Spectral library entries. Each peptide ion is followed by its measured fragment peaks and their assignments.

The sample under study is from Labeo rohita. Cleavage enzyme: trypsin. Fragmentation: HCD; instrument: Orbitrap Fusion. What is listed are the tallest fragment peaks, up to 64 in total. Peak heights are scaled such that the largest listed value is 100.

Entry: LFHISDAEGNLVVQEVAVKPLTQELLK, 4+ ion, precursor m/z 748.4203
101.070 5 immonium Q
102.054 5 immonium E
103.123 3
108.057 3
110.070 3 immonium H
120.080 7 immonium F
120.986 3
124.588 4
129.101 12 y1-H2O+
130.086 5 y1-NH3+
136.074 9
147.112 5 y1+
172.071 4 internal GN
173.126 7 internal IS-CO
173.457 10
173.476 100
185.164 4
195.824 4
199.180 5
200.138 9 internal NL-CO
201.123 6 internal IS
214.116 7
228.133 13 internal NL
260.195 7 y2+
285.154 21 internal GNL
310.974 4
357.175 11 internal VQE
398.215 10 b3+
456.237 6
521.207 6
542.754 8 b10++
543.257 8 b10++ 13C
599.290 9 b11++
626.333 7
637.340 14
705.884 7
734.438 7 y13++
734.939 10 y13++ 13C
736.399 7
784.388 10 b7+
789.458 5 y14-H2O++
789.958 12 y14-NH3++
798.466 22 y14++
816.457 9
847.999 42 y15++
897.533 31 y16++
913.439 14 b8+
941.557 29 y8+
954.585 7
970.453 21 b9+
1056.511 7
1069.660 12 y9+
1070.678 7
1084.498 30 b10+
1112.519 9
1166.555 7
1197.588 11 b11+
1239.756 13 y11+
Confidence: confident

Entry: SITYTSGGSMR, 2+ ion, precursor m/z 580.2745
102.054 3
110.070 3
128.106 3
129.101 13
130.085 3
136.074 18 immonium Y
147.111 7
155.079 3
159.075 4
171.075 4
173.110 4
173.127 100 a2+
173.461 5
173.480 13
175.117 11 y1+
185.127 3
199.179 14
201.122 38 b2+
204.132 5
215.138 4 internal IT
226.116 3
227.173 4
237.122 33 internal TY-CO
242.184 5
247.106 3 internal TY-H2O
258.142 3
260.195 8
265.116 11 internal TY
284.158 15 b3-H2O+
302.169 15 b3+
322.138 20
348.153 4
351.171 5
367.196 11
407.229 3
419.226 4
420.685 4 y8-H2O++
423.257 3
430.704 3
447.221 4 b4-H2O+
450.211 4 y4+
471.208 10 y9-H2O++
499.278 6
507.231 19 y5+
585.300 3
588.291 5
594.263 40 y6+
677.303 3 y7-H2O+
686.347 5
695.310 76 y7+
701.331 4
718.322 3
738.361 3
831.408 3
840.353 3
856.452 3
858.372 42 y8+
860.395 9
890.405 7
915.391 5
932.454 10
941.415 3 y9-H2O+
942.403 4
959.418 76 y9+
Confidence: confident

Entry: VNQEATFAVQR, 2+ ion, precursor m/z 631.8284
101.070 8 immonium Q
104.052 7
129.101 22
130.085 19
136.074 7
147.111 35
169.096 6
169.132 5
173.480 7
175.117 14 y1+
186.122 4 a2+
197.091 7 b2-NH3+
197.126 100
203.119 4
213.085 6
214.117 13 b2+
241.079 7
243.106 11
246.179 13
258.105 8
285.131 5
288.200 6
293.110 7
298.173 5
303.174 10 y2+
325.147 5 b3-NH3+
326.168 9
342.174 7 b3+
356.104 4
372.147 5 internal NQE
377.218 10
398.213 5
402.241 9 y3+
409.168 5
456.171 6
473.277 18 y4+
489.231 7
506.256 4
516.261 15 y9-H2O++
522.730 6
564.765 4
567.202 7
579.274 85
585.212 8
620.342 22 y5+
652.288 7
669.320 10
716.250 4
721.388 35 y6+
781.328 26
792.424 54 y7+
832.378 10
836.367 5
903.448 5 y8-H2O+
912.366 31
921.462 36 y8+
943.406 8
961.415 33
971.404 6
1011.429 10
1032.497 8 y9-NH3+
1049.517 20 y9+
1072.447 8
1174.523 6
Confidence: confident